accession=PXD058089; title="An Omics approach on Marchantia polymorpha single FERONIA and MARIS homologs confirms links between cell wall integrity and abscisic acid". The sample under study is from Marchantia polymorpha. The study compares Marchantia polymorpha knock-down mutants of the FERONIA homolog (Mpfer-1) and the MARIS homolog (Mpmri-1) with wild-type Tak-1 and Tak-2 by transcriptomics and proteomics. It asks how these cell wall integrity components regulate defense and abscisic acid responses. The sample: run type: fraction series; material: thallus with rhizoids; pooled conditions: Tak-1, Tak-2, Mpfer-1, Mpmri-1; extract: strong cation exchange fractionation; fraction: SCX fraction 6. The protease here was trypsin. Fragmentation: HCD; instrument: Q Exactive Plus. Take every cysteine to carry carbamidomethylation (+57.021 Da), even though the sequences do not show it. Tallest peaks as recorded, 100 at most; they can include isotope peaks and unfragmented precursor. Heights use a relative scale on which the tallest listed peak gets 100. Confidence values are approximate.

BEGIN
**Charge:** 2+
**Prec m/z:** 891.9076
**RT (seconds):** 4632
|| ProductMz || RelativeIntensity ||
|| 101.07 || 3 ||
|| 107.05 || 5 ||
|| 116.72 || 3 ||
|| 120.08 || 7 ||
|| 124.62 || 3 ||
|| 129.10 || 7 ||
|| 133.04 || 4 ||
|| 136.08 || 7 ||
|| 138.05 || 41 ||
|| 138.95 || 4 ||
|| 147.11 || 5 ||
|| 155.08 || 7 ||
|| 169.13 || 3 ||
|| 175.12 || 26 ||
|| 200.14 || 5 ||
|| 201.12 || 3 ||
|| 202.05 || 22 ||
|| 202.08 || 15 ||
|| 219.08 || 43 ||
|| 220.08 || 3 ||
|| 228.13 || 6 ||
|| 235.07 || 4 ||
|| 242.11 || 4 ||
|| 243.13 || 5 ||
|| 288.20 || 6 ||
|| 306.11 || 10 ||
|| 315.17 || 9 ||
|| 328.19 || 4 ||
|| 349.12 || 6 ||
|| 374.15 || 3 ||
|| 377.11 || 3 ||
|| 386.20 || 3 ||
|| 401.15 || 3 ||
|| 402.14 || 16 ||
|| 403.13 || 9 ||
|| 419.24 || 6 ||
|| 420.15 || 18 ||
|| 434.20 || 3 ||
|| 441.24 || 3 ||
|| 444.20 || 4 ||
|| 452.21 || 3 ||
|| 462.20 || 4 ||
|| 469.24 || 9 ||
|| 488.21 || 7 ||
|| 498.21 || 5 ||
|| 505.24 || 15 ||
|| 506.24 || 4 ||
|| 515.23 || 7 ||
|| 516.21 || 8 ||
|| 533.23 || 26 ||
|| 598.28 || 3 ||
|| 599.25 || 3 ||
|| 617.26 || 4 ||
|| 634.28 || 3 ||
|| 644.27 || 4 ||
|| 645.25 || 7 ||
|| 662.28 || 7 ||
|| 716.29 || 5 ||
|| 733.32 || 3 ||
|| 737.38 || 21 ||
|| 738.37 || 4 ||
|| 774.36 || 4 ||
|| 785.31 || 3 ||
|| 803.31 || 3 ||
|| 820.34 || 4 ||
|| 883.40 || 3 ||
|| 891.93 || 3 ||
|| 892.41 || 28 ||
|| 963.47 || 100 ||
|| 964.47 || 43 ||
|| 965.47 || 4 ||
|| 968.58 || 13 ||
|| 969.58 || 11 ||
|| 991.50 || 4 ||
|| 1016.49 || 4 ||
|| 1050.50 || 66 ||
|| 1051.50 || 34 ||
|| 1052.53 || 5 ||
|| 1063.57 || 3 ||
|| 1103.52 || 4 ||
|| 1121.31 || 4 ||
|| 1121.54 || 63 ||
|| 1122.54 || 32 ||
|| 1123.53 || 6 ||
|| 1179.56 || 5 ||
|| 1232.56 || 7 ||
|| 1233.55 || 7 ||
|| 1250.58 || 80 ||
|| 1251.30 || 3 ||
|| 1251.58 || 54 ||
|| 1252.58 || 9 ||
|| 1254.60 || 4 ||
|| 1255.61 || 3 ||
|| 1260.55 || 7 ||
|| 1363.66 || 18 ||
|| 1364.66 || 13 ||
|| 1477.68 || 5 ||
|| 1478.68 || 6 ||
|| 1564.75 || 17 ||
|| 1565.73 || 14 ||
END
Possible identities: {"AM(+15.99)SNIEASPEGFNMLR": 0.99}
Modifications: oxidation on M2; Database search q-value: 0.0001
Fragment matches: 120.08 immonium F, 155.08 b2-CH4SO, 175.12 y1, 200.14 int(NI-CO), 202.08 int(SN), 219.08 b2, 220.08 b2 isotope, 228.13 int(NI), 235.07 int(M(+15.99)S), 242.11 b3-CH4SO, 243.13 int(IE), 288.20 y2, 306.11 b3, 315.17 int(SNI), 349.12 int(M(+15.99)SN), 402.14 b4-H2O, 403.13 b4-NH3, 419.24 y3, 420.15 b4, 462.20 int(M(+15.99)SNI), 469.24 b5-CH4SO, 506.24 int(FNML), 516.21 b5-NH3, 598.28 b6-CH4SO, 634.28 a6, 644.27 b6-H2O, 645.25 b6-NH3, 662.28 b6, 716.29 b7-NH3, 733.32 b7, 737.38 y6, 738.37 y6 isotope, 774.36 y14-NH3++, 820.34 b8, 883.40 prec-NH3++, 963.47 y8, 964.47 y8 isotope, 965.47 y8 2nd isotope, 1050.50 y9, 1051.50 y9 isotope, 1103.52 y10-H2O, 1121.54 y10, 1122.54 y10 isotope, 1232.56 y11-H2O, 1233.55 y11-H2O isotope, 1250.58 y11, 1251.58 y11 isotope, 1252.58 y11 2nd isotope, 1363.66 y12, 1364.66 y12 isotope, 1564.75 y14